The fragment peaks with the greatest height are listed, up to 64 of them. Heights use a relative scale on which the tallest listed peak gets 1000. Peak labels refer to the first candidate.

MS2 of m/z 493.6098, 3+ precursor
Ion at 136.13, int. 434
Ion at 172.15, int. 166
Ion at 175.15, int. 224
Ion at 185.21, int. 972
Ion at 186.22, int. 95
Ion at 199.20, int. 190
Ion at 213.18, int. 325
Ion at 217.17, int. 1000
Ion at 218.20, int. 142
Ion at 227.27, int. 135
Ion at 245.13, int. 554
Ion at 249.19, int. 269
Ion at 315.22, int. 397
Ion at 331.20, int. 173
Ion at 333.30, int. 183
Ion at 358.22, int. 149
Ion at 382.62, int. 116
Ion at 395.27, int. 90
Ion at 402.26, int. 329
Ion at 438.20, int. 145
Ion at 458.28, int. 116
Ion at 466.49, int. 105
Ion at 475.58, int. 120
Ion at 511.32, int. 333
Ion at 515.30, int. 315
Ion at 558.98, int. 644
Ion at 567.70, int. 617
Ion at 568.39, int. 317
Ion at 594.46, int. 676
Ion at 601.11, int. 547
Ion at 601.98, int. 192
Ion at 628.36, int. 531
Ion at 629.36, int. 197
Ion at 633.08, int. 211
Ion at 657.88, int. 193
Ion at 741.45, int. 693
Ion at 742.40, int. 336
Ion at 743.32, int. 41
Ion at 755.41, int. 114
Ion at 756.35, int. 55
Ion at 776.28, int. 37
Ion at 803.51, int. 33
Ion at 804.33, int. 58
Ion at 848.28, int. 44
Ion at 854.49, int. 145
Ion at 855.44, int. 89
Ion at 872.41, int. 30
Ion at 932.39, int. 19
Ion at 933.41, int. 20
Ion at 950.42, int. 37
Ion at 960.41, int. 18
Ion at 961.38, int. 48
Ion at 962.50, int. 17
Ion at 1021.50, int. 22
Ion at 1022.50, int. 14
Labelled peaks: 803.51 (y7) | 402.26 (y7 2+) | 950.42 (y8) | 475.58 (y8 2+) | 1021.50 (y9) | 511.32 (y9 2+) | 633.08 (y11 2+) | 172.15 (b3 2+) | 458.28 (b4) | 804.33 (b7) | 932.39 (b8) | 382.62 (b10 3+) | 933.41 (y8-NH3) | 657.88 (b12-H2O 2+) | 315.22 (a3) | 1022.50 (y9 isotope)
ID: DVKDAFQKLVSTK, probability 0.98
Modified residues: none
Elemental formula: C66H111N17O21
Calculated monoisotopic mass: 1477.8140 Da
Error: -4.4 ppm
Intensity explained: 17%
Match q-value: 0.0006
From protein: Olfactory receptor (Or5d14, Q7TR28)
Organism: Mus musculus
Precursor neutral mass: 1477.808 Da

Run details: The sample was taken from Mus musculus. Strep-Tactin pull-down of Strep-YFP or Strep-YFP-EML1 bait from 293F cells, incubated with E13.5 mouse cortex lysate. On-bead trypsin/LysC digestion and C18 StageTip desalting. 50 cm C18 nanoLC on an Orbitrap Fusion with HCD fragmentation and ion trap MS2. Sample conditions: strain: Swiss; material: embryonic cerebral cortex lysate; time: embryonic day 13.5; extract: Strep-Tactin pull-down, on-bead tryptic digest. Cleaved with trypsin. Instrument: Orbitrap Fusion, HCD. Low-resolution MS/MS; allow 0.5 m/z on fragment masses.